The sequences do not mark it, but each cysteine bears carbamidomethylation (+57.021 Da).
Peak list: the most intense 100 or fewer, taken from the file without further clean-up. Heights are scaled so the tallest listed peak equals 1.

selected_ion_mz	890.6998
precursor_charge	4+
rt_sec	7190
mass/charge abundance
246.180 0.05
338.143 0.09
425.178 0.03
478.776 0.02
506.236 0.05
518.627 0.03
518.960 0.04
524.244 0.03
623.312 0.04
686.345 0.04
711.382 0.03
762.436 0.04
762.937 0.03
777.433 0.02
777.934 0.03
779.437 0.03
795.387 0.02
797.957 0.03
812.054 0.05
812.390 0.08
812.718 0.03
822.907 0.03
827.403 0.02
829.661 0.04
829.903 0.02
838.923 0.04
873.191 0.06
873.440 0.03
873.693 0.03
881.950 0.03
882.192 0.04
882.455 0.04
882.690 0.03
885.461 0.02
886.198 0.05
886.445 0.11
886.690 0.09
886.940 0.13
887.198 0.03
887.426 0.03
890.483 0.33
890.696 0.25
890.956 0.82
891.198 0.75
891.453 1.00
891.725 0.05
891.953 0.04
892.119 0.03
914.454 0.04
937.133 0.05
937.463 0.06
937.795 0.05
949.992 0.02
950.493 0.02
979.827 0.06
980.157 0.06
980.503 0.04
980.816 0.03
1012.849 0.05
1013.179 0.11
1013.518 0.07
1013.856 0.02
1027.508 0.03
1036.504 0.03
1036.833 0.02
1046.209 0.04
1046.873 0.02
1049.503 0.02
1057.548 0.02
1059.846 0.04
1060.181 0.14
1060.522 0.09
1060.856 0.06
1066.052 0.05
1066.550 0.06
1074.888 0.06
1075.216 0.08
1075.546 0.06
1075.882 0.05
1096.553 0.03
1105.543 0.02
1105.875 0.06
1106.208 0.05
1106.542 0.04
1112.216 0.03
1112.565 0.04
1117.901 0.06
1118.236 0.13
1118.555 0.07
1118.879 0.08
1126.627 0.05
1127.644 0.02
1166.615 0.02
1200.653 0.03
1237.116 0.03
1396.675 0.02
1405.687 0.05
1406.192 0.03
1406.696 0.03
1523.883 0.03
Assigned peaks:
246.180	y2
779.437	y7
1126.627	y10
777.433	y13^2
518.627	y13^3
1066.052	y18^2
937.133	y24^3
979.827	y25^3
1012.849	y26^3
1074.888	y28^3
1117.901	y29^3
338.143	b3
425.178	b4
524.244	b5
623.312	b6
812.054	b21^3
1059.846	b28^3
1105.543	b29^3
1057.548	y18-NH3^2
1396.675	y24-NH3^2
506.236	b5-H2O
886.198	precursor-H2O^4
886.445	precursor-NH3^4
890.696	precursor^4
518.960	y13^3+i
777.934	y13^2+i
812.390	b21^3+i
812.718	b21^3+2i
886.690	precursor-NH3^4+i
886.940	precursor-NH3^4+2i
887.198	precursor-NH3^4+3i
937.463	y24^3+i
937.795	y24^3+2i
980.157	y25^3+i
1013.179	y26^3+i
1013.518	y26^3+2i
1013.856	y26^3+3i
1060.181	b28^3+i
1060.522	b28^3+2i
1060.856	b28^3+3i
1066.550	y18^2+i
1075.216	y28^3+i
1075.546	y28^3+2i
1075.882	y28^3+3i
1105.875	b29^3+i
1106.208	b29^3+2i
1106.542	b29^3+3i
1118.236	y29^3+i
Best candidate: AHESVVKSEDFSLPAYMDRRDHPLPEVAHVK [good, 90%]
PTMs: none | Error: +0.6 ppm | Matched intensity: 39% | Bond coverage: 12 of 30 | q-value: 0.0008 | Protein match: Cytochrome c oxidase subunit 4 isoform 1, mitochondrial (COX4I1, P13073) | Measured neutral mass: 3558.770 Da | Order not shown by the fragments: A1-H2, S8-L13, P14-D18, R19-D21, H22-L24, P25-A28, V30-K31

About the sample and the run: Species listed for the study: Homo sapiens and Mus musculus. Digest: trypsin. Spectra from Q Exactive.